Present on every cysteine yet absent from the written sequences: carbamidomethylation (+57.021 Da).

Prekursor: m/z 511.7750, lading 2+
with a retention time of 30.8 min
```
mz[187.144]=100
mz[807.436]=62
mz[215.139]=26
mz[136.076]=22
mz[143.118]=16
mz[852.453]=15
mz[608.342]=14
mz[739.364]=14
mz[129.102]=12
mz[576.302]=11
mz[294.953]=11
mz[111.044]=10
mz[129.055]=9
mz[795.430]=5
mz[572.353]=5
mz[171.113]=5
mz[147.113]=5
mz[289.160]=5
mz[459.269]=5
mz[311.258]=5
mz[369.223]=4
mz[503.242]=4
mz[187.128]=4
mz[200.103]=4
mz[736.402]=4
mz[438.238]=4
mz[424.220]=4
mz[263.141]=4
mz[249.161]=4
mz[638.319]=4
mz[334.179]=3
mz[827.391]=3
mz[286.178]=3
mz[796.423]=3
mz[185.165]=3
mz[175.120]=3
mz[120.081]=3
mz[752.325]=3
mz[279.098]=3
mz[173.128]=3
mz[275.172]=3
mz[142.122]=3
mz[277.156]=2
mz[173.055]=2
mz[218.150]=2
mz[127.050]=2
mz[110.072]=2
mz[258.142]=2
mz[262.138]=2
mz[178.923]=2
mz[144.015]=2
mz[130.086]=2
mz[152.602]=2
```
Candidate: TIAQAVYGAK with an M+1 precursor [90%]
Chemical formula: C46H76N12O14
Bond coverage: 7 of 9
Protein: Monofunctional C1-tetrahydrofolate synthase, mitochondrial (MTHFD1L, Q6UB35)
Observed mass: 1021.535 Da (M+1 peak)
Labelled peaks: 187.144 = a2, 807.436 = y8, 215.139 = b2, 136.076 = imm Y, 143.118 = internal AV-CO, 608.342 = y6, 129.102 = y1-H2O, 171.113 = internal AV, 147.113 = y1, 200.103 = internal AQ, 736.402 = y7, 438.238 = y4, 263.141 = internal VY, 334.179 = internal AVY, 286.178 = b3, 275.172 = y3, 218.150 = y2, 258.142 = y3-NH3, 130.086 = y1-NH3

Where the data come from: Derived from Homo sapiens. Digest: trypsin. Fragmentation type: HCD.